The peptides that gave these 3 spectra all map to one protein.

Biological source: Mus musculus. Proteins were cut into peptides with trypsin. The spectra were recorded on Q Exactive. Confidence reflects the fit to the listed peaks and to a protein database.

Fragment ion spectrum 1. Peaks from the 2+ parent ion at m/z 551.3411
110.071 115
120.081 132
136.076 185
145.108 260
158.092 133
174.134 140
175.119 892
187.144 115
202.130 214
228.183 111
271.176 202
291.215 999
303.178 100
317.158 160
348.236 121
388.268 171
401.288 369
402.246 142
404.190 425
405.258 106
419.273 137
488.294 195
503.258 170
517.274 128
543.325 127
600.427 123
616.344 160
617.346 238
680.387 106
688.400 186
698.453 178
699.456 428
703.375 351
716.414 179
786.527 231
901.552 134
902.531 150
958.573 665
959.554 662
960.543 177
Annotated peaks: {"175.119": "y(1)", "404.190": "b(3)", "145.108": "whole tag", "202.130": "b(1)", "271.176": "y(2)-NH3", "503.258": "b(4)", "317.158": "b(2)", "616.344": "b(5)", "174.134": "a(1)", "158.092": "y(1)-NH3"}
Best match: [iTRAQ4plex]-GDSVIVVLR, 99%

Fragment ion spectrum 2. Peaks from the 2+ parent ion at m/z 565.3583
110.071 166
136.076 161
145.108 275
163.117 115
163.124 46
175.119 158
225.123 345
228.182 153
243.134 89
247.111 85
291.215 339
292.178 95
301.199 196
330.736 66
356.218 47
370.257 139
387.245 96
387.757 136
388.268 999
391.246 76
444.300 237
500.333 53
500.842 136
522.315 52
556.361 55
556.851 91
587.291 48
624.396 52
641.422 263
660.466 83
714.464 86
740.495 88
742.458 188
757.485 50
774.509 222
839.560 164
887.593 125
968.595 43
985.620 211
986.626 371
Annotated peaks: {"388.268": "y(2)", "225.123": "b(2)-H2O", "291.215": "y(1)", "145.108": "whole tag", "444.300": "y(5)^2+", "774.509": "y(4)", "742.458": "b(5)", "370.257": "y(2)-H2O", "387.757": "y(4)^2+", "500.842": "y(6)^2+", "887.593": "y(5)", "387.245": "internal NK[iTRAQ4plex]", "556.851": "precursor-NH3^2+", "243.134": "b(2)", "714.464": "a(5)", "660.466": "y(3)", "556.361": "precursor-H2O^2+", "500.333": "internal LNK[iTRAQ4plex]", "757.485": "y(4)-NH3", "356.218": "b(3)"}
Best match: [Acetyl]-SLLNK[iTRAQ4plex]PK[iTRAQ4plex], 90%

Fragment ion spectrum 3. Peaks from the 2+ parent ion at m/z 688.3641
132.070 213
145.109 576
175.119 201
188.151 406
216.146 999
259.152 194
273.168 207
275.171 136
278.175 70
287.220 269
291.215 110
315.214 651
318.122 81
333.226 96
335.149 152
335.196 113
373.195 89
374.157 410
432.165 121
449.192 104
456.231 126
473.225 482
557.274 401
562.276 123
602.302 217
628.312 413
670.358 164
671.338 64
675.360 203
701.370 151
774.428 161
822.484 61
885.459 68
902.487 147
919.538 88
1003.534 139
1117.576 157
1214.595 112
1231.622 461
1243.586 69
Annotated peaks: {"145.109": "whole tag", "602.302": "b(4)", "675.360": "y(5)", "175.119": "y(1)", "259.152": "b(1)", "774.428": "y(6)", "1117.576": "y(9)", "335.149": "y(2)", "701.370": "b(5)", "902.487": "y(7)", "1003.534": "y(8)", "456.231": "b(3)-H2O", "562.276": "y(4)", "432.165": "y(3)-NH3", "449.192": "y(3)", "373.195": "b(2)", "318.122": "y(2)-NH3", "885.459": "y(7)-NH3"}
Best match: [iTRAQ4plex]-NNTQVLINC[Carbamidomethyl]R, 99%

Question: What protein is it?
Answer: Small nuclear ribonucleoprotein Sm D2 (Snrpd2, P62317).

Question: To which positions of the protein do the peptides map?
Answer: SLLNKPK (2-8), NNTQVLINCR (38-47), GDSVIVVLR (103-111).

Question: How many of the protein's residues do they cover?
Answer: Residue count: 26 covered of 118 total (22%).